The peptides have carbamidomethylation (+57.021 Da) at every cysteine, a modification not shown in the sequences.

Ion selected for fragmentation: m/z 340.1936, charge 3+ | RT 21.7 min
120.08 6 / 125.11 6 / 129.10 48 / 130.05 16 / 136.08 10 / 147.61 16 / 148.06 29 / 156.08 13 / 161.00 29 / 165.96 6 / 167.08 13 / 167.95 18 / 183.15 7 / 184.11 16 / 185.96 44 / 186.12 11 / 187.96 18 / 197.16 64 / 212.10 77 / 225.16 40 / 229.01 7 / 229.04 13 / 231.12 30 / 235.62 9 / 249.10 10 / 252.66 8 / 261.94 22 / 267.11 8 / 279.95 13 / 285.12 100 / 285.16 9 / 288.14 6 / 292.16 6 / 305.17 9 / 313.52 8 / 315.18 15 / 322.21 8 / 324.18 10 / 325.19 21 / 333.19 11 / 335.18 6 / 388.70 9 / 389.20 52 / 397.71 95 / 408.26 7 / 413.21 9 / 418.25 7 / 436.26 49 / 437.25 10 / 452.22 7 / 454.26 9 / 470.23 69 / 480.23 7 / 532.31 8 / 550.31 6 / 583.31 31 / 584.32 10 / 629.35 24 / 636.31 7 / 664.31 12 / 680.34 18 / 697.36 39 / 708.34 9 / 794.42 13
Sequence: no reliable match

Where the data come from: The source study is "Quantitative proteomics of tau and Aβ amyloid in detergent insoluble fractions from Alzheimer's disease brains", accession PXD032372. The sample comes from Homo sapiens. Conditions of this sample: material: frontal cortex; clinical group: Alzheimer's disease. The digestion used Lys-N. Measured on Orbitrap Eclipse (HCD).